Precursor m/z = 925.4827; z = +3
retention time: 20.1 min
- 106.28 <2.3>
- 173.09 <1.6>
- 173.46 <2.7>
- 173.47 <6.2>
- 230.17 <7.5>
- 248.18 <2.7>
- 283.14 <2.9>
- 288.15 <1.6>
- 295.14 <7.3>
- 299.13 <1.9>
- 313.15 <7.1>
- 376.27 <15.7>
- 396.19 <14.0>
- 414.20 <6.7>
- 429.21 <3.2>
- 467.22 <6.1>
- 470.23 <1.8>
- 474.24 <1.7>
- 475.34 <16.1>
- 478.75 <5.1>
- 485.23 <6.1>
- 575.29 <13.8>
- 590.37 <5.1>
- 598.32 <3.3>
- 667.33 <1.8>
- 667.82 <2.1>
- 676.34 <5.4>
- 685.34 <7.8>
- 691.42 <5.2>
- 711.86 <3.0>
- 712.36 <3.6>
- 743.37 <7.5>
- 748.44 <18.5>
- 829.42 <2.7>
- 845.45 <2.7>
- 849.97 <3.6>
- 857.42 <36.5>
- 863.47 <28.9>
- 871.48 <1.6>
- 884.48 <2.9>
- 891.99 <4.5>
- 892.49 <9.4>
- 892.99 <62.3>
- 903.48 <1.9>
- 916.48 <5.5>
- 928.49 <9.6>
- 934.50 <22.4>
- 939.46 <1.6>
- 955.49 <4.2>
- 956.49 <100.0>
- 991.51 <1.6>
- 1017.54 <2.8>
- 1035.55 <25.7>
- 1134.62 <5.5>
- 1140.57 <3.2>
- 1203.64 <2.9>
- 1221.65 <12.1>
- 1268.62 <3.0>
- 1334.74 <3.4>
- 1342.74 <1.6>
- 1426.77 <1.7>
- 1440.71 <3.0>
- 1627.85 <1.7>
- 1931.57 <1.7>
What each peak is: 173.09: int(TA), 230.17: intact tag, 283.14: int(PAN), 288.15: int(SVT), 295.14: int(PSQ-H2O), 313.15: int(PSQ), 376.27: y1+, 414.20: int(PSQT), 474.24: b2+, 475.34: y2+, 485.23: int(PSQTA), 575.29: b3+, 590.37: y3+, 598.32: int(PSQTAI), 691.42: y4+, 743.37: b5+, 748.44: y5+, 829.42: a6+, 845.45: y6-H2O+, 857.42: b6+, 863.47: y6+, 916.48: y7-H2O+, 928.49: a7+, 934.50: y7+, 939.46: b7-NH3+, 956.49: b7+, 1017.54: y8-H2O+, 1035.55: y8+, 1134.62: y9+, 1140.57: b9+, 1203.64: y10-H2O+, 1221.65: y10+, 1268.62: b10+, 1334.74: y11+, 1440.71: b12+
Peptide call: (tmt)-DETPANVPSQTAISVTAN(deam)GTDVK(tmt), confident
Modifications: a TMT 6/10/11-plex tag on the N-terminus, deamidation on N18 and a TMT 6/10/11-plex tag on K23
Precursor error: -4.5 ppm
Intensity explained: 70%
Bonds covered: 18 of 22
Organism: Chaetomium thermophilum
Observed mass: 2773.426 Da

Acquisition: The sample was taken from Thermochaetoides thermophila. The sample: strain: CGMCC 3.17990; material: mycelium; medium: CCM medium; time: 3 days growth; temperature: 30, 50 and 55 °C mixed in one TMT set; fraction: 6. The digest was prepared with trypsin. Mass spectrometer Q Exactive Plus, fragmentation HCD.